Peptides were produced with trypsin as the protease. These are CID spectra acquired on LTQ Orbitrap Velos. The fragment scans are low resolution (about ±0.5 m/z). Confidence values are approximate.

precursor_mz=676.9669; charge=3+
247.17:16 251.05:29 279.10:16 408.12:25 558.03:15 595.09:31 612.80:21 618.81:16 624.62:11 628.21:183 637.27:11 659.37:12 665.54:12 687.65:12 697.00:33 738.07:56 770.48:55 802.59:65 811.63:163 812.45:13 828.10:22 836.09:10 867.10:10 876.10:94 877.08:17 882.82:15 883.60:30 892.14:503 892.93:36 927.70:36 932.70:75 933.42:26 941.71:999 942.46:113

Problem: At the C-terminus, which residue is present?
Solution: Glutamate (E)

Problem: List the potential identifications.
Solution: DYEPLYHPDYVFDQVE (0.99)

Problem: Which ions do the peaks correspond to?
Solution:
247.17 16 ?
251.05 29 a2
279.10 16 ?
408.12 25 b3
558.03 15 ?
595.09 31 ?
612.80 21 ?
618.81 16 ?
624.62 11 ?
628.21 183 ?
637.27 11 ?
659.37 12 ?
665.54 12 ?
687.65 12 ?
697.00 33 b11^2
738.07 56 ?
770.48 55 b12^2
802.59 65 y13-H2O^2
811.63 163 y13^2
812.45 13 ?
828.10 22 b13^2
836.09 10 ?
867.10 10 ?
876.10 94 y14^2
877.08 17 ?
882.82 15 ?
883.60 30 ?
892.14 503 b14^2
892.93 36 ?
927.70 36 ?
932.70 75 ?
933.42 26 ?
941.71 999 b15^2
942.46 113 ?

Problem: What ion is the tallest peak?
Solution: Assignment for m/z 941.71: b15^2, i.e. the first 15 residues (DYEPLYHPDYVFDQV), charge 2+.

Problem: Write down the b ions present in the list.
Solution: b3, b11, b12, b13, b14 and b15.